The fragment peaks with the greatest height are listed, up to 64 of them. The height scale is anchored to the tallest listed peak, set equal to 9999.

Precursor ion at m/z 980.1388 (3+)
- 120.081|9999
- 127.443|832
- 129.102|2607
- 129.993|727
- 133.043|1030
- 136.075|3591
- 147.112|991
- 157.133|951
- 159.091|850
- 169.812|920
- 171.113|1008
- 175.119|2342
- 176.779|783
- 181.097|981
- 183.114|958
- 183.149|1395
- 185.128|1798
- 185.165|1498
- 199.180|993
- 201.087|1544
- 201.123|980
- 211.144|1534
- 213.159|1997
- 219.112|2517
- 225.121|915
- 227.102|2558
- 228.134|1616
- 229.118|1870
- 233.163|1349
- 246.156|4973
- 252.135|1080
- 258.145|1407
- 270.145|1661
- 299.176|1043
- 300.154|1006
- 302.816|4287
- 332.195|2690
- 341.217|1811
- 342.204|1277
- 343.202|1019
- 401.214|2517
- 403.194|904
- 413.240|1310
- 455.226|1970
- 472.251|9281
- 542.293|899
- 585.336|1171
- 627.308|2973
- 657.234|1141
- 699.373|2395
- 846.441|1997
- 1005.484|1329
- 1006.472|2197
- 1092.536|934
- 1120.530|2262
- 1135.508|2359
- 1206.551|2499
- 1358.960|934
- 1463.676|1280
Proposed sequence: FAIINPENGEEFLSGLAEC(cam)FNLPEAR as its M+1 isotope
Certainty: 0.90
Other contenders: none
Calculated mass: 2936.4015 Da
Intensity explained: 59%
Bond coverage: 12 of 25
Precursor neutral mass: 2937.395 Da (M+1 peak)
Residues the ladder does not order: F1-A2, I4-L13, S14-L16, P23-E24
Peak identities: 120.081 imm(F), 133.043 imm(C(cam)), 157.133 int(AI-CO), 171.113 int(GL), 175.119 y1, 183.114 int(LS-H2O), 183.149 int(LP-CO), 185.128 int(AI), 201.087 int(AE), 201.123 int(LS), 211.144 int(LP), 219.112 b2, 227.102 int(PE), 228.134 int(IN), 246.156 y2, 258.145 int(LSG), 332.195 b3, 341.217 int(IIN), 455.226 y4-NH3, 472.251 y4, 542.293 b5-NH3, 585.336 y5, 699.373 y6, 846.441 y7, 1006.472 y8, 1135.508 y9, 1206.551 y10, 1463.676 y13

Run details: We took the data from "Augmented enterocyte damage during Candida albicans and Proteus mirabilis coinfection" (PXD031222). The study's record names Candida albicans and Proteus mirabilis HI4320. Cleavage enzyme: trypsin. MS used: Q Exactive HF.